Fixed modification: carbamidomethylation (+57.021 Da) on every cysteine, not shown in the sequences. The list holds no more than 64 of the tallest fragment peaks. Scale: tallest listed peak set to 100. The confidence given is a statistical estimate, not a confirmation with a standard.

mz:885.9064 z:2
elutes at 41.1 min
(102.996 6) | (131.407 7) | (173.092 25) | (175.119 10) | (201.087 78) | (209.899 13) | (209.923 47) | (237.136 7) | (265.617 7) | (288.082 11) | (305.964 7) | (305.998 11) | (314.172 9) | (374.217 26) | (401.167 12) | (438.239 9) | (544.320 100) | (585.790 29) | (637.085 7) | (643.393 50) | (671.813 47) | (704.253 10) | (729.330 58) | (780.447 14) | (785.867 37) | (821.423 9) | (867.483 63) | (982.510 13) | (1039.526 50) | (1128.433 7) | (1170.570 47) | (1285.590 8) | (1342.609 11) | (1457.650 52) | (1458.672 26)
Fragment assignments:
175.119 → y1 +R
374.217 → y3 +QA
544.320 → y5 +GL
643.393 → y6 +V
780.447 → y7 +H
867.483 → y8 +S
982.510 → y9 +D
1039.526 → y10 +G
1170.570 → y11 +M
585.790 → y11++
1285.590 → y12 +D
1342.609 → y13 +G
671.813 → y13++
1457.650 → y14 +D
729.330 → y14++
785.867 → y15++ +I
201.087 → b2 +AE
314.172 → b3 +I
1128.433 → b11
173.092 → a2
237.136 → int HV
288.082 → int DGD
401.167 → int IDGD
Possible peptides:
1) AEIDGDMGDSHVGLQAR (0.99)
Mods: none
Molecular formula: C71H115N23O28S
Calculated mass: 1769.8003 Da
Precursor error: -1.1 ppm
Matched intensity: 83%
Backbone bonds with an ion: 13 of 16
Species: Clostridioides difficile
Precursor neutral mass: 1769.798 Da
Residues whose order the peaks leave open: A1-E2, G13-L14, Q15-A16

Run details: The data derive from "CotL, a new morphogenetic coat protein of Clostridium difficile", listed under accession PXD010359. Taxonomy: Clostridioides difficile 630. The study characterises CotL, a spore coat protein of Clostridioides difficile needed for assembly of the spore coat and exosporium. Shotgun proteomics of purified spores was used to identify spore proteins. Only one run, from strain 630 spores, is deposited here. Conditions of this sample: strain: 630; material: spores; extract: total spore proteins, urea 8 M. Protein cleavage by trypsin. Instrument: Q Exactive HF (fragmentation by HCD).